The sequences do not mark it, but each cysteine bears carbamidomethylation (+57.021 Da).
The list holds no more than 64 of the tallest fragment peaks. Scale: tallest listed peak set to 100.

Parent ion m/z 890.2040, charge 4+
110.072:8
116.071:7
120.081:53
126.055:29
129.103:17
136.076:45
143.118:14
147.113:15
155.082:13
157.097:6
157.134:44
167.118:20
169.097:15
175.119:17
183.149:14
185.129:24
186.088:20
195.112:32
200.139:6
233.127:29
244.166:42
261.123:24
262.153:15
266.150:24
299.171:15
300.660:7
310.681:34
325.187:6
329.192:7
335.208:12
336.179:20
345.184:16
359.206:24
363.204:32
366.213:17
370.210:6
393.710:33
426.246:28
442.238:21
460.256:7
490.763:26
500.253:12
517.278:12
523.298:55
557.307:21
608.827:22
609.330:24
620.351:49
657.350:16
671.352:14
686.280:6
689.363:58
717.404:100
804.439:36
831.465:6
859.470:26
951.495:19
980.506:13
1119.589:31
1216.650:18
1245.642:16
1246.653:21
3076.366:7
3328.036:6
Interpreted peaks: 175.119 [y1 +R] | 329.192 [y3 +PG] | 426.246 [y4 +P] | 523.298 [y5 +P] | 262.153 [y5²⁺] | 620.351 [y6 +P] | 310.681 [y6²⁺] | 717.404 [y7 +P] | 359.206 [y7²⁺] | 804.439 [y8 +S] | 951.495 [y9 +F] | 1119.589 [y11 +PA] | 1216.650 [y12 +P] | 608.827 [y12²⁺] | 657.350 [y13²⁺ +P] | 859.470 [b9] | 393.710 [y8-H2O²⁺] | 143.118 [a2] | 155.082 [GP internal] | 167.118 [PP-CO internal] | 169.097 [AP internal] | 195.112 [PP internal] | 233.127 [PY-CO internal] | 261.123 [PY internal] | 266.150 [APP internal] | 363.204 [APPP internal] | 460.256 [PPPPA internal] | 500.253 [PPAFS internal] | 517.278 [PPPPQ internal] | 557.307 [PPPPPA internal] | 686.280 [PYYFD internal] | 120.081 [Imm-F] | 136.076 [Imm-Y] | 609.330 [y12²⁺ M+1]
Sequence: GIPPPPQTAPPPPPAPYYFDSGPPPAFSPPPPPGR 90%
PTMs: none; Elemental formula: C172H241N39O44; Theoretical neutral mass: 3556.7820 Da; Intensity explained: 64%; Bond coverage: 12 of 34; Precursor neutral mass: 3556.787 Da; Order not shown by the fragments: G1-A9, P10-G22, P25-A26, P33-G34

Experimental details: Taxon: Homo sapiens. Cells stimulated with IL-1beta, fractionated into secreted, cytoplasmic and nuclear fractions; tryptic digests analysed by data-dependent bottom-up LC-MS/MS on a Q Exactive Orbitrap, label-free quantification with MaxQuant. The sample: strain: HUVEC (primary human umbilical vein endothelial cells); material: endothelial cells; treatment: interleukin 1-beta; extract: nuclear protein fraction; method: label-free DDA, Q Exactive. Protease: trypsin. Fragmentation | HCD.